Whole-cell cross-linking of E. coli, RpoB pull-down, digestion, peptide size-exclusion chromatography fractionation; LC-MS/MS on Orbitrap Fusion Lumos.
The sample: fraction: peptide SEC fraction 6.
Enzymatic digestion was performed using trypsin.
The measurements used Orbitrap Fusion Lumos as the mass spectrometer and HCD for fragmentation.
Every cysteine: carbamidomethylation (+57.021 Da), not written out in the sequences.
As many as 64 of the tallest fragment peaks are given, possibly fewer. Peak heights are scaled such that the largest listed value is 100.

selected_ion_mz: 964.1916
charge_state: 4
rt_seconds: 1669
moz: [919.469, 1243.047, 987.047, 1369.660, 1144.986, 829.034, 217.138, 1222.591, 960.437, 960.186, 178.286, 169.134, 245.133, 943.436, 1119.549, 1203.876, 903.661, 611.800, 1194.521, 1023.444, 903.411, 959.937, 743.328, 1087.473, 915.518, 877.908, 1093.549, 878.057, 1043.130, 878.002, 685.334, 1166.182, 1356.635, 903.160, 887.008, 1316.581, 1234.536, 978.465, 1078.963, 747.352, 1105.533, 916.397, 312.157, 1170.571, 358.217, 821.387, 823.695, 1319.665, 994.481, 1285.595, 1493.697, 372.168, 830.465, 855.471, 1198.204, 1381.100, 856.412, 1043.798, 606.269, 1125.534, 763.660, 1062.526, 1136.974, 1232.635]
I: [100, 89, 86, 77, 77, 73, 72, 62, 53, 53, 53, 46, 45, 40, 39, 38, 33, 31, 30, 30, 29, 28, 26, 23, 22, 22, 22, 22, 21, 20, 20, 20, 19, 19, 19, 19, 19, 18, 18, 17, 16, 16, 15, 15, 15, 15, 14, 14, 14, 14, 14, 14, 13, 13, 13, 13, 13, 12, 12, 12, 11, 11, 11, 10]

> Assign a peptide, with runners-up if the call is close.
1. LMLANGQHEVEFPVDQCMNFHADNLSLHENGMR, secure, 99%

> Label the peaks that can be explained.
a2 = 217.138 | b2 = 245.133 | int PVD = 312.157 | b3 = 358.217 | y6^2+ = 372.168 | y5 = 606.269 | b11^2+ = 611.800 | b12^2+ = 685.334 | y6 = 743.328 | y13^2+ = 747.352 | y19^3+ = 763.660 | y21^3+ = 829.034 | y7 = 856.412 | y15^2+ = 877.908 | y22^3+ = 878.057 | y31^4+ = 903.160 | y31^4+ iso1 = 903.411 | y31^4+ iso2 = 903.661 | y8 = 943.436 | precursor-17^4+ = 959.937 | precursor-17^4+ iso1 = 960.186 | precursor-17^4+ iso2 = 960.437 | b9 = 994.481 | y17^2+ = 1023.444 | y18-17^2+ = 1078.963 | y18^2+ = 1087.473 | b10 = 1093.549 | y19^2+ = 1144.986 | y30^3+ = 1166.182 | y10 = 1170.571 | y20^2+ = 1194.521 | y31^3+ = 1203.876 | b11 = 1222.591 | y21-17^2+ = 1234.536 | y21^2+ = 1243.047 | y11 = 1285.595 | y22^2+ = 1316.581 | y12 = 1356.635 | b12 = 1369.660 | y23^2+ = 1381.100 | y13 = 1493.697